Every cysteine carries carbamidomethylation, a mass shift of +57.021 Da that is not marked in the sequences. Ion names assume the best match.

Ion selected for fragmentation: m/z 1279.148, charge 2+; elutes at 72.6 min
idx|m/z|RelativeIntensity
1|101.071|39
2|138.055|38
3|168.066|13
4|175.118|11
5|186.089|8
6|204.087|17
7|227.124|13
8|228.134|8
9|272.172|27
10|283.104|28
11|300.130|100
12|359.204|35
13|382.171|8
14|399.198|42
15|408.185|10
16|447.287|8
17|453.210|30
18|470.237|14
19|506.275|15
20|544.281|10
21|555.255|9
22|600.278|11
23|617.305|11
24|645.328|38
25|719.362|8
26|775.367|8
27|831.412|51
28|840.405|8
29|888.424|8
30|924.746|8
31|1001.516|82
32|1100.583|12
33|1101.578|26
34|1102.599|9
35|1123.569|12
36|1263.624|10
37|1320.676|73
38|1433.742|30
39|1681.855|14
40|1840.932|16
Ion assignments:
175.12 y1 +R
272.17 y2 +P
359.20 y3 +S
544.28 y5 +GQ
645.33 y6 +T
831.41 y7 +W
1001.52 y9 +GL
1100.58 y10 +V
1263.62 y11 +Y
1320.68 y12 +G
1433.74 y13 +I
1681.86 y15 +TF
300.13 b3 +NGQ
399.20 b4 +V
470.24 b5 +A
617.31 b6 +F
775.37 b8 +TG
283.10 b3-NH3
382.17 b4-NH3
453.21 b5-NH3
600.28 b6-NH3
186.09 int(GQ)
228.13 int(QV)
101.07 Imm-Q
Putative peptide: NGQVAFTGTTFIGYVGLWTGQSPR
ID confidence: firm
Could also be: none close
Elemental formula: C117H173N31O34
Share of listed intensity explained: 76%
Cleavages seen: 17 of 23
From protein: N-acylethanolamine-hydrolyzing acid amidase (NAAA, A0ABI7X3X2)
Residues: 163-186
Species: Felis catus
Observed mass: 2556.281 Da
Residues the ladder does not order: N1-Q3, T7-G8, T10-F11, G16-L17, G20-Q21

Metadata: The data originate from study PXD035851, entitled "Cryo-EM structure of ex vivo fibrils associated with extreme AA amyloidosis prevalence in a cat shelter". The origin of the sample is Felis catus. Experimental condition: strain: domestic short hair; material: kidney; health: AA amyloidosis with renal failure; setting: animal shelter. The proteins underwent trypsin digestion. Mass spectrometer Q Exactive, fragmentation HCD.